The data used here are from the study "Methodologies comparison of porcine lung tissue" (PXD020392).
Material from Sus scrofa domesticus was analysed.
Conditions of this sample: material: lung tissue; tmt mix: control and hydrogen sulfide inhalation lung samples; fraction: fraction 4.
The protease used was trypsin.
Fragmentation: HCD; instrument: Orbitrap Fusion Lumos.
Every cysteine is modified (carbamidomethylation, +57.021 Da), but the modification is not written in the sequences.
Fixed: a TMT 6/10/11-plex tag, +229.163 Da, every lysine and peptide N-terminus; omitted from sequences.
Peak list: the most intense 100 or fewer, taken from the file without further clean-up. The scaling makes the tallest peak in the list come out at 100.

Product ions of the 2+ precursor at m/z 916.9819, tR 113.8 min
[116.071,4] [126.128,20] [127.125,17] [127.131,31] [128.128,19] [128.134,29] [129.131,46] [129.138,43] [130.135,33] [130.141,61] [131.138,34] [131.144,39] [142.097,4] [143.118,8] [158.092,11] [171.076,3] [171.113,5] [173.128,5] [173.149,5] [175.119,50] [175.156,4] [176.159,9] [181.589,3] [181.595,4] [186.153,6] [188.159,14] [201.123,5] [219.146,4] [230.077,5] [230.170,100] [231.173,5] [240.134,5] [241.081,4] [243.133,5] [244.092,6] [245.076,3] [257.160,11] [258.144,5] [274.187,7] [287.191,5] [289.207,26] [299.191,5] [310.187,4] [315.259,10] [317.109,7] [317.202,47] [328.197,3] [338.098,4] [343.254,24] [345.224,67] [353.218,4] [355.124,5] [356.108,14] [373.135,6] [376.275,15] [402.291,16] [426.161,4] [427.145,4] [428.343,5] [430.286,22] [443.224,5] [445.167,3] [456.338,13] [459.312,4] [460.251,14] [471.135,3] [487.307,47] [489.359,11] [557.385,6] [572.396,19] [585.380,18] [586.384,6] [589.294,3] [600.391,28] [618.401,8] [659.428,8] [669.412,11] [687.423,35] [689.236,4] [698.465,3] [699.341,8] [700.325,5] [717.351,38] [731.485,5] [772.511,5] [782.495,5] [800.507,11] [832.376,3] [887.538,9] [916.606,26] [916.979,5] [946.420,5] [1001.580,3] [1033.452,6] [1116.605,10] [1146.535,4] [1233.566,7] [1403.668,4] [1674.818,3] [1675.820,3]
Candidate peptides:
* SLGLSLSGGDQEDAVR [0.99]
Modified residues: only the fixed ones
Formula: C73[13C]4H130N21[15N]O29
Monoisotopic mass: 1831.9479 Da
Precursor error: +0.8 ppm
Cleavages seen: 14 of 15
Fragment ions: 126.13 reporter, 127.13 reporter, 127.13 reporter, 128.13 reporter, 128.13 reporter, 129.13 reporter, 129.14 reporter, 130.14 reporter, 130.14 reporter, 131.14 reporter, 131.14 reporter, 143.12 int LG-CO, 158.09 y1-NH3+, 171.11 int LG, 173.13 int LS-CO, 175.12 y1+, 201.12 int LS, 230.08 int GGD, 230.17 intact tag, 231.17 intact tag M+1, 240.13 int GLS-H2O, 244.09 int DQ, 245.08 int ED, 257.16 y2-NH3+, 258.14 int GLS, 274.19 y2+, 289.21 a1+, 317.11 int SGGD, 317.20 b1+, 328.20 y3-NH3+, 345.22 y3+, 355.12 int DQE-H2O, 373.14 int DQE, 402.29 a2+, 430.29 b2+, 443.22 y4-NH3+, 459.31 a3+, 460.25 y4+, 487.31 b3+, 572.40 a4+, 589.29 y5+, 600.39 b4+, 659.43 a5+, 669.41 b5-H2O+, 687.42 b5+, 699.34 y6-H2O+, 700.33 y6-NH3+, 717.35 y6+, 772.51 a6+, 782.50 b6-H2O+, 800.51 b6+, 832.38 y7+, 887.54 b7+, 916.98 p++, 946.42 y9+, 1001.58 b9+, 1033.45 y10+, 1116.61 b10+, 1146.54 y11+, 1233.57 y12+, 1403.67 y14+